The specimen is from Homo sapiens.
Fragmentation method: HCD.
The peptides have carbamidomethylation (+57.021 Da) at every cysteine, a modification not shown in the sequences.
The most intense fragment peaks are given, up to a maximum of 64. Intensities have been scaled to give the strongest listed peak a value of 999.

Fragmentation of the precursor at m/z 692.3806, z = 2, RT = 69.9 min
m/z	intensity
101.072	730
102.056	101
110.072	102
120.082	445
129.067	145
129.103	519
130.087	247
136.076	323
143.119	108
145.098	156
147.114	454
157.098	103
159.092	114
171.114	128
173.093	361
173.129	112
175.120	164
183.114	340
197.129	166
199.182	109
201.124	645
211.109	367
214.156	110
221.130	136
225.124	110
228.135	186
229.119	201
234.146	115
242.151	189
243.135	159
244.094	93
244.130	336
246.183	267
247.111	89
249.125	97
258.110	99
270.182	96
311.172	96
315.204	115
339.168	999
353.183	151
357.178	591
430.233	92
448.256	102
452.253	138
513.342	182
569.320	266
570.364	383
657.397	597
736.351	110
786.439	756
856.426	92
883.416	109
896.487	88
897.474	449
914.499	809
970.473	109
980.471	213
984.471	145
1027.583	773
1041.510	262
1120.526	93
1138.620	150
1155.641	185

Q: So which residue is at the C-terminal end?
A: The residue is lysine (K).

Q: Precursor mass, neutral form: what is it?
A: From (m/z − 1.00728) × 2 we get 1382.747 Da.

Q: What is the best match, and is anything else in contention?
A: Q[+0.9840]VQLQESGPGLVK
Probability correct: 99%

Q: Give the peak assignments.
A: y1 (147.114); y2 (246.183); y5 (513.342); y6 (570.364); y7 (657.397); y8 (786.439); y9 (914.499); y10 (1027.583); y11 (1155.641); b2 (229.119); b3 (357.178); y1-H2O (129.103); y1-NH3 (130.087); y9-H2O (896.487); y9-NH3 (897.474); y11-NH3 (1138.620); y11-H2O²⁺ (569.320); b2-H2O (211.109); b3-H2O (339.168); b4-H2O (452.253); a1 (102.056); a2 (201.124); int(GL-CO) (143.119); int(GL) (171.114); int(QL-CO) (214.156); int(VQ) (228.135); int(QL) (242.151); int(QE) (258.110); int(GLV) (270.182); imm. Q (101.072)

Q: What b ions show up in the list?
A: b2 and b3.

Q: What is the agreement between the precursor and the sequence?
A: The theoretical value, m/z 692.3775, yields a relative error of +4.4 ppm.